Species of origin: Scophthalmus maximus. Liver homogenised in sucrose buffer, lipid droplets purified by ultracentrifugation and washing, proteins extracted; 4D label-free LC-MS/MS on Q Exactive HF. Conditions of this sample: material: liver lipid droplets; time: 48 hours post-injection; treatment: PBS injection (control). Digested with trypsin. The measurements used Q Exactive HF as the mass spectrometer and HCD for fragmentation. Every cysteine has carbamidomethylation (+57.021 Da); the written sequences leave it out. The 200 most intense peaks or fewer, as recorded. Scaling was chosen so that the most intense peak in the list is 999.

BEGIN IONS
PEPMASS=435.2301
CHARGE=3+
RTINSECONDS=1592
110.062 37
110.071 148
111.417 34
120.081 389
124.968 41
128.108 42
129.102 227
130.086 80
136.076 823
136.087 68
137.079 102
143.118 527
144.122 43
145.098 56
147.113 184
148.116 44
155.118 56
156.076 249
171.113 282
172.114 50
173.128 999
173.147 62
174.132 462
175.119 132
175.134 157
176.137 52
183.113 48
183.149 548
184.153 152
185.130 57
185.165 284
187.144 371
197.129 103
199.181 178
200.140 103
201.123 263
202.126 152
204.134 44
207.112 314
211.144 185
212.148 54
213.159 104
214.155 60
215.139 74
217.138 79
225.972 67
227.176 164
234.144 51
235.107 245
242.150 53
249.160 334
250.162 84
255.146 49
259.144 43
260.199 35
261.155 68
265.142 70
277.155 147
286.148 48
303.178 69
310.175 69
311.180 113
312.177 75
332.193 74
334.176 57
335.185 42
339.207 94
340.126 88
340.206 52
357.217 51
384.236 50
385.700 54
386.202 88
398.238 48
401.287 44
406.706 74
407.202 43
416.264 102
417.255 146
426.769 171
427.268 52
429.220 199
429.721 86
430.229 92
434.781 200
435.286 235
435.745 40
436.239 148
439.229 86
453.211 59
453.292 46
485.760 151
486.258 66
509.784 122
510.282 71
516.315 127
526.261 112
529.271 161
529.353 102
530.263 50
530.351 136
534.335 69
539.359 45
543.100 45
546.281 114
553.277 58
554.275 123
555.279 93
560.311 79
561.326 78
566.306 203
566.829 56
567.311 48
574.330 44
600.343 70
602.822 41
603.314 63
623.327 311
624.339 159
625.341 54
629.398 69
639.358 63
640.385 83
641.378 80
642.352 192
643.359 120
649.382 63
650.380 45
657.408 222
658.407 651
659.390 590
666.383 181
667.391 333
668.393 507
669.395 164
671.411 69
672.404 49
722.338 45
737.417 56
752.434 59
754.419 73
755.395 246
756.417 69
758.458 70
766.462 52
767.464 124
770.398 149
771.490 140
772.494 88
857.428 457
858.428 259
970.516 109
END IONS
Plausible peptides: unidentified